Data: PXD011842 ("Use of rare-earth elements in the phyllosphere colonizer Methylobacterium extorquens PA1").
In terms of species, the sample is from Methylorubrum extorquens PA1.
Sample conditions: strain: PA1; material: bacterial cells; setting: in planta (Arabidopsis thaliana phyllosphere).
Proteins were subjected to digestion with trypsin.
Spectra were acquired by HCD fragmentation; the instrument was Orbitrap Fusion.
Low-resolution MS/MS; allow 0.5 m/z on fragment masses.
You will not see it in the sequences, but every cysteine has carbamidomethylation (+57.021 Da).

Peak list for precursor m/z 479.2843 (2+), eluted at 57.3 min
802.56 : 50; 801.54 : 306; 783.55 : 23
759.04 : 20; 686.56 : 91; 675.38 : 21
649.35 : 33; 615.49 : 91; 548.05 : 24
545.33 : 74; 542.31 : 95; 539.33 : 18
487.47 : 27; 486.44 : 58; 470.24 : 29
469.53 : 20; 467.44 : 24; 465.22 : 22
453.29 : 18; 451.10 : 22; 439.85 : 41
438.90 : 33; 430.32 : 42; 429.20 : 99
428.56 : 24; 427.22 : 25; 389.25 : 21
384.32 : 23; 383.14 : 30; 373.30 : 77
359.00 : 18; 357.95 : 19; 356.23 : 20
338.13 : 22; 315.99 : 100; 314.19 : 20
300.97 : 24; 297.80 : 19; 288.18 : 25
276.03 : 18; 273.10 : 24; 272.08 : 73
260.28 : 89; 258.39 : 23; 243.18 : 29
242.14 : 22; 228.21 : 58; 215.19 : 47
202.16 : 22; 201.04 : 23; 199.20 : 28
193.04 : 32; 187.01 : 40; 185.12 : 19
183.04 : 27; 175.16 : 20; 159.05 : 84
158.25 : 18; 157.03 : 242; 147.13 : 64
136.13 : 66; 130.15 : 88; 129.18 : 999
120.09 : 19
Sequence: GVDAEILLK
Assignment confidence: high
PTMs: none; Theoretical neutral mass: 956.5542 Da; Explained intensity: 53%; Backbone bonds with an ion: 7 of 8; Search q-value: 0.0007; Measured neutral mass: 956.554 Da; Residues whose order the peaks leave open: G1-V2
Ion assignments:
- 129.18: a2
- 147.13: y1
- 157.03: b2
- 260.28: y2
- 373.30: y3
- 486.44: y4
- 615.49: y5
- 686.56: y6
- 801.54: y7
- 802.56: y7 13C